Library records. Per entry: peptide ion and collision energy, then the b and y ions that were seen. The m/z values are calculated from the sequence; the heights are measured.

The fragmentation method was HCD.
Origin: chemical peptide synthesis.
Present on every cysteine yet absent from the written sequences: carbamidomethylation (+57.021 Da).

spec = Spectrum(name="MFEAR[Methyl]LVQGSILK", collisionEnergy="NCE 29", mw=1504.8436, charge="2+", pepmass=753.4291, ions=[
    (147.113,41,"y1"),
    (260.197,87,"y2"),
    (495.265,9,"b8²⁺"),
    (517.334,12,"y5"),
    (523.776,10,"b9²⁺"),
    (549.853,54,"y10²⁺"),
    (567.292,25,"b10²⁺"),
    (623.834,8,"b11²⁺"),
    (645.393,7,"y6"),
    (857.545,9,"y8"),
    (861.465,29,"b7"),
    (989.524,30,"b8"),
    (1133.577,53,"b10"),
    (1246.661,100,"b11"),
    (1359.745,76,"b12")
])

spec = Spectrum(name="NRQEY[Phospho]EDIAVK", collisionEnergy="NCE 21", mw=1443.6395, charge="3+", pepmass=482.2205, ions=[
    (147.113,54,"y1"),
    (215.655,5,"y4²⁺"),
    (246.181,29,"y2"),
    (264.630,32,"b4²⁺"),
    (271.151,26,"b2"),
    (317.218,84,"y3"),
    (386.145,71,"b5²⁺"),
    (399.210,42,"b3"),
    (430.302,42,"y4"),
    (450.666,22,"b6²⁺"),
    (459.204,14,"y7²⁺"),
    (508.179,45,"b7²⁺"),
    (523.726,17,"y8²⁺"),
    (528.253,87,"b4"),
    (545.329,100,"y5"),
    (564.721,24,"b8²⁺"),
    (587.755,18,"y9²⁺"),
    (600.240,28,"b9²⁺"),
    (665.806,33,"y10²⁺"),
    (674.372,100,"y6"),
    (771.282,38,"b5"),
    (900.325,4,"b6"),
    (917.402,56,"y7"),
    (1015.352,31,"b7"),
    (1199.473,7,"b9")
])

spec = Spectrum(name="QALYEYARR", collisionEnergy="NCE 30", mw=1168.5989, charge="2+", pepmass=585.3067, ions=[
    (175.119,100,"y1"),
    (200.103,54,"b2"),
    (283.164,9,"y4²⁺"),
    (313.187,39,"b3"),
    (402.257,6,"y3"),
    (429.217,10,"y6²⁺"),
    (476.250,4,"b4"),
    (485.759,33,"y7²⁺"),
    (498.251,7,"b8²⁺"),
    (521.277,31,"y8²⁺"),
    (565.320,31,"y4"),
    (605.293,6,"b5"),
    (694.363,20,"y5"),
    (857.426,34,"y6"),
    (970.510,21,"y7"),
    (995.495,33,"b8"),
    (1041.548,6,"y8")
])

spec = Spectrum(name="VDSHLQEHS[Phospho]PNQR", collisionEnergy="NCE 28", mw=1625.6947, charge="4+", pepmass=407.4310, ions=[
    (175.119,13,"y1"),
    (215.103,4,"b2"),
    (257.640,11,"y4²⁺"),
    (303.178,6,"y2"),
    (409.669,7,"y6²⁺"),
    (417.220,5,"y3"),
    (442.530,19,"y10³⁺"),
    (471.540,48,"y11³⁺"),
    (509.883,100,"y12³⁺"),
    (514.273,48,"y4"),
    (594.761,17,"y9²⁺"),
    (663.291,9,"y10²⁺"),
    (681.272,5,"y5")
])

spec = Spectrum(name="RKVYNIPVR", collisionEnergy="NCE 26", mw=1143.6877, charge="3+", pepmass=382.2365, ions=[
    (175.119,7,"y1"),
    (186.124,10,"y3²⁺"),
    (274.187,2,"y2"),
    (331.193,3,"b5²⁺"),
    (371.240,100,"y3"),
    (384.272,2,"b3"),
    (387.735,9,"b6²⁺"),
    (436.261,1,"b7²⁺"),
    (484.324,7,"y4"),
    (547.335,4,"b4"),
    (598.367,5,"y5"),
    (661.378,14,"b5"),
    (774.462,2,"b6")
])

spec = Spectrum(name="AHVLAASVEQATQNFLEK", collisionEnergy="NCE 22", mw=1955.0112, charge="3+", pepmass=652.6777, ions=[
    (147.113,19,"y1"),
    (209.103,10,"b2"),
    (276.155,20,"y2"),
    (308.172,10,"b3"),
    (325.679,3,"y5²⁺"),
    (375.219,13,"b8²⁺"),
    (389.239,16,"y3"),
    (389.708,4,"y6²⁺"),
    (421.256,8,"b4"),
    (439.740,49,"b9²⁺"),
    (440.232,32,"y7²⁺"),
    (475.751,13,"y8²⁺"),
    (492.293,11,"b5"),
    (503.769,45,"b10²⁺"),
    (536.308,11,"y4"),
    (539.288,51,"b11²⁺"),
    (539.780,38,"y9²⁺"),
    (563.330,21,"b6"),
    (589.812,16,"b12²⁺"),
    (604.301,14,"y10²⁺"),
    (650.351,67,"y5"),
    (653.836,9,"y11²⁺"),
    (697.352,2,"y12²⁺"),
    (710.863,10,"b14²⁺"),
    (749.430,29,"b8"),
    (768.389,1,"y14²⁺"),
    (778.409,34,"y6"),
    (784.397,23,"b15²⁺"),
    (824.931,2,"y15²⁺"),
    (840.939,7,"b16²⁺"),
    (874.465,2,"y16²⁺"),
    (878.473,32,"b9"),
    (879.457,100,"y7"),
    (905.460,13,"b17²⁺"),
    (950.494,56,"y8"),
    (1006.532,11,"b10"),
    (1077.569,9,"b11"),
    (1078.553,28,"y9"),
    (1178.616,2,"b12"),
    (1207.595,9,"y10")
])

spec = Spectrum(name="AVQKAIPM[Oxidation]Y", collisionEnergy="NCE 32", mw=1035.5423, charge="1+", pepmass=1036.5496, ions=[
    (171.113,9,"b2"),
    (299.171,30,"b3"),
    (329.117,5,"y2"),
    (426.169,35,"y3"),
    (427.266,21,"b4"),
    (498.303,100,"b5"),
    (539.253,5,"y4"),
    (611.388,57,"b6"),
    (708.440,2,"b7"),
    (738.385,1,"y6")
])

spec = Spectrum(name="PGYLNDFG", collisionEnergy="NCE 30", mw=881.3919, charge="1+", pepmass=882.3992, ions=[
    (155.081,26,"b2"),
    (223.108,4,"y2"),
    (318.145,100,"b3"),
    (338.135,2,"y3"),
    (431.229,25,"b4"),
    (452.178,3,"y4"),
    (545.272,24,"b5"),
    (565.262,2,"y5"),
    (660.299,32,"b6"),
    (807.367,3,"b7")
])